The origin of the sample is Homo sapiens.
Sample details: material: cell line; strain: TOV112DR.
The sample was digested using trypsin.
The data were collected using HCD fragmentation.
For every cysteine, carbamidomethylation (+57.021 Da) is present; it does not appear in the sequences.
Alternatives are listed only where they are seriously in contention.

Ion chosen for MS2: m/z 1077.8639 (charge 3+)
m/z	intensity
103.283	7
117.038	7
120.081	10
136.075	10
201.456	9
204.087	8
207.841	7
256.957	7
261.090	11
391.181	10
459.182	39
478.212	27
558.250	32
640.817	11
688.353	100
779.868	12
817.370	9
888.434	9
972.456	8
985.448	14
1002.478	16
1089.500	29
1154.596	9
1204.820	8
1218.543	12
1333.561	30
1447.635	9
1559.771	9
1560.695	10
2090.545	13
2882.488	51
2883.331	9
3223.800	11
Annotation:
391.18 → y3 +EDK
478.21 → y4 +S
688.35 → y6 +PL
888.43 → y8 +AE
1002.48 → y9 +N
1089.50 → y10 +S
1218.54 → y11 +E
1333.56 → y12 +D
1559.77 → y14 +IL
459.18 → b6
558.25 → b7 +V
985.45 → b11
261.09 → internal ME
Candidates, best first:
1. DSGGAAVAEQVLSIMEIILDESNAEPLSEDK at M+1: 0.90
Calculated monoisotopic mass: 3229.5548 Da | Explained intensity: 60% | Bond coverage: 12 of 30 | From protein: E3 ubiquitin-protein ligase UBR4 (UBR4, Q5T4S7) | Species: Homo sapiens | Observed mass: 3230.570 Da (M+1 peak) | Residues the ladder does not order: D1-A6, A8-V11, L12-I17, A24-E25, P26-L27, E29-K31